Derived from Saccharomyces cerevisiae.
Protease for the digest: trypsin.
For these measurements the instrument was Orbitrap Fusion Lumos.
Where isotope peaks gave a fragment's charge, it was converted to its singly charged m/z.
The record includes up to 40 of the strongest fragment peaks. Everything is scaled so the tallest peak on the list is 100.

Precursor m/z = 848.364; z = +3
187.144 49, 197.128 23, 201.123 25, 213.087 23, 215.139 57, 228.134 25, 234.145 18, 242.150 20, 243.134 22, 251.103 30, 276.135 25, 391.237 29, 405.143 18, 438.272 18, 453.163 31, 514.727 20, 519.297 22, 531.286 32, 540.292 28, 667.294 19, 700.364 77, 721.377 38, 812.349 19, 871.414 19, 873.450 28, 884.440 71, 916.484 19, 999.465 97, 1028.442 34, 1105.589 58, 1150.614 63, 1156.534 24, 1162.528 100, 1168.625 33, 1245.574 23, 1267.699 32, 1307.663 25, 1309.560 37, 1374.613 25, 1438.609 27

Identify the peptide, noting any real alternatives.
ITYSSDYFQEM(ox)YDYCVQMIK
Chance of being right: 0.99

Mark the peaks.
a2 (187.144), b2-H2O (197.128), b2 (215.139), VQ internal (228.134), YS internal (251.103), FQ internal (276.135), y3 (391.237), QEM(ox) internal (405.143), YSSD internal (453.163), y4 (519.297), b6 (667.294), y6 (721.377), b7-H2O (812.349), y7 (884.440), y8 (999.465), y9 (1162.528), y10-CH4SO (1245.574), y10 (1309.560), y11-CH4SO (1374.613), y11 (1438.609)

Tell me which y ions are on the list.
y3, y4, y6, y7, y8, y9, y10 and y11.

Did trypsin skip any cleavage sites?
None.

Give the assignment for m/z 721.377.
m/z 721.377 is due to y6, that is, the last 6 residues (CVQMIK), charge 1+.

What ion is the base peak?
That peak, m/z 1162.528, is y9: the last 9 residues (YDYCVQMIK), charge 1+.